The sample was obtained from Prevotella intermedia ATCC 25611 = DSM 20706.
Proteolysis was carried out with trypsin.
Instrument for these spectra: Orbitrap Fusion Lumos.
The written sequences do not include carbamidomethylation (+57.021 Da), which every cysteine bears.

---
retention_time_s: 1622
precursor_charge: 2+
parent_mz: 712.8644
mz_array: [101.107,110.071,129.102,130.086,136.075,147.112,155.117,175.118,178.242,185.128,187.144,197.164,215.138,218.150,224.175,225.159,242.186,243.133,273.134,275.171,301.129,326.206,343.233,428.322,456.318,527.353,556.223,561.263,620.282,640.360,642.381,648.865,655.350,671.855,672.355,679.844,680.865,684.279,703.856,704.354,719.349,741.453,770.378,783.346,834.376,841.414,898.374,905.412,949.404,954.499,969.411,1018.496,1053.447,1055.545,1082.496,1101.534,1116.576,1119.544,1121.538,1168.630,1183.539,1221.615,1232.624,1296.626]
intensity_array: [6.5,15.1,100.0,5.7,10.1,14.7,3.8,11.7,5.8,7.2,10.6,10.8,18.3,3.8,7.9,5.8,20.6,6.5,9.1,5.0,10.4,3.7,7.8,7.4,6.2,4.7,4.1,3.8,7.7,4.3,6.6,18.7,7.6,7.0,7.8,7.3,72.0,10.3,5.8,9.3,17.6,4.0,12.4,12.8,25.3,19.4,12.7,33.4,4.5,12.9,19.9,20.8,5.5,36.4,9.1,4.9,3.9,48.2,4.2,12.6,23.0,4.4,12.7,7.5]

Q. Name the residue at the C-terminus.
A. The residue is arginine (R).

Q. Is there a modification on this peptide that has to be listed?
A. Yes, the following: oxidation on M9 and oxidation on M11.

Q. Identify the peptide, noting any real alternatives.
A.
1. KLTLADVQM[Oxidation]SM[Oxidation]R - 99%

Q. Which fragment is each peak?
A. a1 (101.107), y1 (175.118), b2-H2O (224.175), b2-NH3 (225.159), b2 (242.186), b3-NH3 (326.206), b3 (343.233), a4 (428.322), b4 (456.318), b5 (527.353), y4 (556.223), y5-CH4SO (620.282), b6 (642.381), precursor-CH4SO++ (680.865), y5 (684.279), precursor-H2O++ (703.856), precursor-NH3++ (704.354), y6-CH4SO (719.349), b7 (741.453), y6 (783.346), y7-CH4SO (834.376), y7 (898.374), y8-CH4SO (905.412), y8 (969.411), y9-CH4SO (1018.496), y9 (1082.496), y10-CH4SO (1119.544), y10 (1183.539), y11-CH4SO (1232.624), y11 (1296.626)